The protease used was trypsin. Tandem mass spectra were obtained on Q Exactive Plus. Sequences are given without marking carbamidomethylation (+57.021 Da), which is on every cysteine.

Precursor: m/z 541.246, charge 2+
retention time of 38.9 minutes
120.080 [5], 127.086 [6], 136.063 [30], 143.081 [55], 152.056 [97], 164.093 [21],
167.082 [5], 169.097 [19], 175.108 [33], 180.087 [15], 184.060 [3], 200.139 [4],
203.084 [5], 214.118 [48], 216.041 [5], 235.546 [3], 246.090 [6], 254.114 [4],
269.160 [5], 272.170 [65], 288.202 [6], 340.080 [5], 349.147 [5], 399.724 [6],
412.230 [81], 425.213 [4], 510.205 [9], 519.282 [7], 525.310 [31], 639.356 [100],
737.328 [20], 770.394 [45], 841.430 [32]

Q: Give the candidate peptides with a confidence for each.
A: AAAMNLAS[+79.9663]PR
Conf.: 99%
Also possible: -

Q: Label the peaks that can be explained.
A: b2 143.081; int. AM 203.084; b3 214.118; int. MN 246.090; y2 272.170; y4-H3PO4 412.230; y4 510.205; y5-H3PO4 525.310; y6-H3PO4 639.356; y6 737.328; y7-H3PO4 770.394; y8-H3PO4 841.430

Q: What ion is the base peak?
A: m/z 639.356 is assigned as y6-H3PO4, that is, the last 6 residues (NLASPR), charge 1+ after loss of phosphoric acid.

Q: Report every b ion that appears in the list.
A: b2 and b3.

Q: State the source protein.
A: Serine/arginine repetitive matrix protein 2 (SRRM2, Q9UQ35), residues 2265 to 2274.

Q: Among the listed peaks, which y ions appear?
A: y2, y4 and y6.